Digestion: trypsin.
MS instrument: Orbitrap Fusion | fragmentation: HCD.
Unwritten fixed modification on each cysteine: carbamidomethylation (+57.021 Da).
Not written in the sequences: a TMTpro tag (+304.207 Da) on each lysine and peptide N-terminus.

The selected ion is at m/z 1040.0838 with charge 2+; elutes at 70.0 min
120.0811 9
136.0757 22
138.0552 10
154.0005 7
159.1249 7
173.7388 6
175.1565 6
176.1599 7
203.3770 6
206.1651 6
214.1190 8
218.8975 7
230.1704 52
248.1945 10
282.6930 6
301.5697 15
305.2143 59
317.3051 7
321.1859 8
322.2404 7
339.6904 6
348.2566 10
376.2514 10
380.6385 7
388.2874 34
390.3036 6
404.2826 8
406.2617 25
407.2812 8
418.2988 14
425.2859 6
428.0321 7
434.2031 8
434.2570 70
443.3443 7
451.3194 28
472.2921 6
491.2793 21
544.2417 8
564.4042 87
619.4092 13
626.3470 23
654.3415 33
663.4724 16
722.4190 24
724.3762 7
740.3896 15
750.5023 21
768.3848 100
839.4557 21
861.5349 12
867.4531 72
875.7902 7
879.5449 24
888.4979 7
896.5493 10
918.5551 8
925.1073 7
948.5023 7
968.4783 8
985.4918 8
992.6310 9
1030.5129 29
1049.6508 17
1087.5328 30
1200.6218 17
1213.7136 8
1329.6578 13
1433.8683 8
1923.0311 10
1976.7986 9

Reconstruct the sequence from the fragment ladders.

Precursor: m/z 1040.0838; charge: 2+; neutral mass: 2078.153 Da.

Take water plus a proton (19.018) as the start and read the y series from the C-terminus:
y2 564.4042: +545.3864 = a gap that could be K(+304.21) + L/I
y3 663.4724: +99.0682 = V
y4 750.5023: +87.0299 = S
y5 879.5449: +129.0426 = E
y6 992.6310: +113.0861 = L/I
y7 1049.6508: +57.0198 = G
How far from the last y ion to MH+? 1029.51 = unidentified residues

b ladder, read from the N-terminal end, beginning with a proton (1.007):
b1 434.2570: +433.2497 = E with the terminal +304.21
b2 491.2793: +57.0223 = G
b3 654.3415: +163.0622 = Y
b4 768.3848: +114.0433 = N
b5 867.4531: +99.0683 = V
b6 1030.5129: +163.0598 = Y
b7 1087.5328: +57.0199 = G
b8 1200.6218: +113.0890 = L/I
b9 1329.6578: +129.0360 = E

Partial sequence: EGYNVYGLESV<545.3864>. Leu and Ile weigh the same, so both are written L.

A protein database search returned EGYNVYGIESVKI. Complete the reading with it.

Gap 545.3864 -> K[TMTpro]I (545.386)
Whole peptide: calculated 2078.155 Da, measured 2078.153.

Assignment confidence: 0.99
Explained peaks: 564.4042 y2, 663.4724 y3, 750.5023 y4, 879.5449 y5, 992.6310 y6, 1049.6508 y7, 434.2570 b1, 491.2793 b2, 654.3415 b3, 768.3848 b4, 867.4531 b5, 1030.5129 b6, 1087.5328 b7, 1200.6218 b8, 1329.6578 b9, 861.5349 y5-H2O, 406.2617 a1, 626.3470 a3, 740.3896 a4, 839.4557 a5, 214.1190 int(NV), 434.2031 int(GYNV), 619.4092 int(SVK), 136.0757 imm Y, 305.2143 tag ion